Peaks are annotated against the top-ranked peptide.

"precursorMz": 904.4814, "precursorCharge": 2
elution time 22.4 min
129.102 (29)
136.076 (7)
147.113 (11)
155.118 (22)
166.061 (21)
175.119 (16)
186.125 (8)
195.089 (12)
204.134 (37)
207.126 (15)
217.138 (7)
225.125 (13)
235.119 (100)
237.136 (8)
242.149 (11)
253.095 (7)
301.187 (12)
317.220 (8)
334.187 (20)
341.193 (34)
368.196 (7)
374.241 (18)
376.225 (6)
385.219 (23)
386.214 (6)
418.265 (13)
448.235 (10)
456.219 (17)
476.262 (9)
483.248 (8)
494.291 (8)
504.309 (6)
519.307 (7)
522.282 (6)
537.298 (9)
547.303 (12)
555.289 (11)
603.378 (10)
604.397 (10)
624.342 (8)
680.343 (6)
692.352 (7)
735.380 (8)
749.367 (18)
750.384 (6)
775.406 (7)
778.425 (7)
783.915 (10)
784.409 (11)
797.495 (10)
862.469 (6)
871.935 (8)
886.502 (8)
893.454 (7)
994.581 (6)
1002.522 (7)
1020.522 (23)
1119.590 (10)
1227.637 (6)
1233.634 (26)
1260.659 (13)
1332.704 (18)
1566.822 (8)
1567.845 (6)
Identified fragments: y(1) at 147.113, y(2) at 204.134, y(3) at 341.193, y(4) at 456.219, y(5) at 555.289, y(6) at 692.352, y(7) at 749.367, y(10) at 1020.522, y(11) at 1119.590, y(12) at 1233.634, y(13) at 1332.704, y(14)++ at 735.380, y(15) at 1566.822, y(15)++ at 783.915, b(2) at 242.149, b(4) at 476.262, y(1)-H2O at 129.102, y(2)-H2O at 186.125, y(10)-H2O at 1002.522, y(15)-NH3++ at 775.406, b(2)-NH3 at 225.125, PHV internal at 334.187, PHVNV internal at 547.303
Best hit: (+26)-SKPHVNVGTIGHVDHGK (85%)
Modifications: an acetaldehyde adduct on the N-terminus
Calculated mass: 1806.9489 Da
Explained intensity: 42%
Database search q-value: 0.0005
Source protein: Elongation factor Tu (tufB, B4F1I0)
Measured neutral mass: 1806.948 Da

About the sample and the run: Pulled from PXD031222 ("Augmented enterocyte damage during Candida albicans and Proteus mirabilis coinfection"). Organisms in this study: Candida albicans and Proteus mirabilis HI4320. Sample details: strain: HI4320; medium: KBM cell culture medium; treatment: none (unconditioned medium); time: 5 h. Protease: trypsin. Run on Q Exactive HF.